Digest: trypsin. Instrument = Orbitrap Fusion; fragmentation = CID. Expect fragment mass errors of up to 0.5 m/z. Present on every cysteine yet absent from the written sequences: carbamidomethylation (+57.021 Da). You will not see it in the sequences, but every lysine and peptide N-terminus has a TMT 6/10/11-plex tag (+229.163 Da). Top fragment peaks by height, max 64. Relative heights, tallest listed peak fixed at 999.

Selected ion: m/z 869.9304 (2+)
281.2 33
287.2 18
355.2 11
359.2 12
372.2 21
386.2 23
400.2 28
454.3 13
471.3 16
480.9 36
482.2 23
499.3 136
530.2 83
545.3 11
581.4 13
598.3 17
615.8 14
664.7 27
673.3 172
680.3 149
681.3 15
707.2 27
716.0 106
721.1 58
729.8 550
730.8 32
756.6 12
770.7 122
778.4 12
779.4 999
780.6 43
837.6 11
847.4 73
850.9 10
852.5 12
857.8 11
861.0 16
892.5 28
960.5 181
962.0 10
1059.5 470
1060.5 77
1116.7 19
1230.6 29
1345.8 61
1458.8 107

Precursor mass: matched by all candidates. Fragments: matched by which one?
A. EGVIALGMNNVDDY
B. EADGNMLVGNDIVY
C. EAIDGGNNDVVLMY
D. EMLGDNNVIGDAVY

B, sequence EADGNMLVGNDIVY. In terms of matched b and y ions, the counts are 1 for A, 14 for B, 1 for C and 4 for D.

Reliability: 99%
Ions assigned:
ion	m/z
y(2)	281.2
y(6)	680.3
y(7)	779.4
y(8)	892.5
b(3)	545.3
b(6)	847.4
b(7)	960.5
b(8)	1059.5
b(10)	1230.6
b(11)	1345.8
b(12)	1458.8
y(6) M+1	681.3
y(7) M+1	780.6
b(8) M+1	1060.5